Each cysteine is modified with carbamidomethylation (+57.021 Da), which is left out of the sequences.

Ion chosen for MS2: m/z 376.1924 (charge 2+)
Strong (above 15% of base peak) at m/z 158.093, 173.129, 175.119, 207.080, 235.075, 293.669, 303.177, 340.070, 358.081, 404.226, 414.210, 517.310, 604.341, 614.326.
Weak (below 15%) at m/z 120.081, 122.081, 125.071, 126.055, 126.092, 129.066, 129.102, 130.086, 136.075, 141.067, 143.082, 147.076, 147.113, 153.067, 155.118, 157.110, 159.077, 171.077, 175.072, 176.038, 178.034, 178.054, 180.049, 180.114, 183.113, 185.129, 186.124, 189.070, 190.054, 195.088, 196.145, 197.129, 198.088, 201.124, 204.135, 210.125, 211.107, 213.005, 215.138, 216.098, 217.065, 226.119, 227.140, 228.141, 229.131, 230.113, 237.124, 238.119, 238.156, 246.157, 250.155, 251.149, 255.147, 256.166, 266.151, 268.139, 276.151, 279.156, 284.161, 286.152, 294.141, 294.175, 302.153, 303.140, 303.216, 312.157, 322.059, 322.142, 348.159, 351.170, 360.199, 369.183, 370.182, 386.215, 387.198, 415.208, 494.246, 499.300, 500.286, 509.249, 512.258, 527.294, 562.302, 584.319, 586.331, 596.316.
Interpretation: M(ox)SLTGAR
Chance of being right: 99%
Calculated monoisotopic mass: 750.3694 Da; Mass error: +1.1 ppm; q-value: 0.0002; Measured neutral mass: 750.370 Da; Order not shown by the fragments: none
What each peak is: int. GA at 129.066; int. TG-H2O at 141.067; y1-H2O at 157.110; y1-NH3 at 158.093; int. TG at 159.077; b2-CH4SO at 171.077; int. SL-CO at 173.129; y1 at 175.119; int. SL-H2O at 183.113; int. LT-H2O at 197.129; int. SL at 201.124; a2 at 207.080; int. LT at 215.138; b2-H2O at 217.065; y2-NH3 at 229.131; int. TGA at 230.113; b2 at 235.075; y2 at 246.157; y5-H2O++ at 250.155; b3-CH4SO at 284.161; y3-NH3 at 286.152; y6-H2O++ at 293.669; y3 at 303.177; b3 at 348.159; y4-H2O at 386.215; y4-NH3 at 387.198; y4 at 404.226; y5-H2O at 499.300; y5-NH3 at 500.286; y5 at 517.310; y6-H2O at 586.331; y6 at 604.341

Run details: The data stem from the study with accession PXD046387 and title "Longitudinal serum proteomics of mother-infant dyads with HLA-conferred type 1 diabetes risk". Sample organism: Homo sapiens. Protein cleavage by trypsin. How were the spectra acquired? On Q Exactive HF, using HCD.